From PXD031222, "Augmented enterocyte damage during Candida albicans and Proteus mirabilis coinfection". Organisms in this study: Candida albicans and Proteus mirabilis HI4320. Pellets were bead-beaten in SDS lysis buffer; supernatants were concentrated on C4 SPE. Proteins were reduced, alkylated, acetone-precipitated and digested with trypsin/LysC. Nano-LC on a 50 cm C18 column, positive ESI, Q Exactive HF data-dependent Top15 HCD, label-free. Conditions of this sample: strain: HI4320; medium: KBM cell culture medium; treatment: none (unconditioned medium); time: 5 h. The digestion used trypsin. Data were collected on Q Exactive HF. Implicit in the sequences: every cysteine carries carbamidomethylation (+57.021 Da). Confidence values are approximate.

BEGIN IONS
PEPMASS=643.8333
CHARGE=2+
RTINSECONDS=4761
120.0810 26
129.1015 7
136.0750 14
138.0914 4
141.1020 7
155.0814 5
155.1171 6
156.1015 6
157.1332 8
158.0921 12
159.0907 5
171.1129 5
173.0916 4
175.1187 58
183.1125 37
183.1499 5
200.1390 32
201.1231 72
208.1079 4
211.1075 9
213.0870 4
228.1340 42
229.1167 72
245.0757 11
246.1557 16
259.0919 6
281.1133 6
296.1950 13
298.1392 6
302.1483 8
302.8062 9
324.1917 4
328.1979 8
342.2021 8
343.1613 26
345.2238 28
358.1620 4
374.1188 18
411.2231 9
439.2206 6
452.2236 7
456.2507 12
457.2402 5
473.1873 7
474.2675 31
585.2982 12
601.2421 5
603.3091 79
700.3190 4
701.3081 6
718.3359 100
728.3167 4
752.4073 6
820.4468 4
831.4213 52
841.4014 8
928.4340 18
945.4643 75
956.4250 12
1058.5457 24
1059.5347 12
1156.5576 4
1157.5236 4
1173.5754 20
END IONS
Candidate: IDINIDEEVAR
Probability: 0.99
Not ruled out: none
Formula: C54H91N15O21 | Bond coverage: 10 of 10 | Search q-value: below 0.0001 | Measured neutral mass: 1285.652 Da | Residues whose order the peaks leave open: none
Assignments:
158.0921	y1-NH3
171.1129	internal-VA
175.1187	y1
200.1390	internal-IN-CO
201.1231	a2
211.1075	b2-H2O
228.1340	internal-IN
229.1167	b2
245.0757	internal-DE
246.1557	y2
259.0919	internal-EE
324.1917	b3-H2O
328.1979	y3-NH3
342.2021	b3
343.1613	internal-DIN
345.2238	y3
358.1620	internal-IDE
374.1188	internal-DEE
439.2206	b4-NH3
457.2402	y4-NH3
473.1873	internal-DEEV
474.2675	y4
585.2982	y5-H2O
603.3091	y5
700.3190	y6-H2O
701.3081	y6-NH3
718.3359	y6
831.4213	y7
928.4340	y8-NH3
945.4643	y8
1058.5457	y9
1156.5576	y10-NH3
1173.5754	y10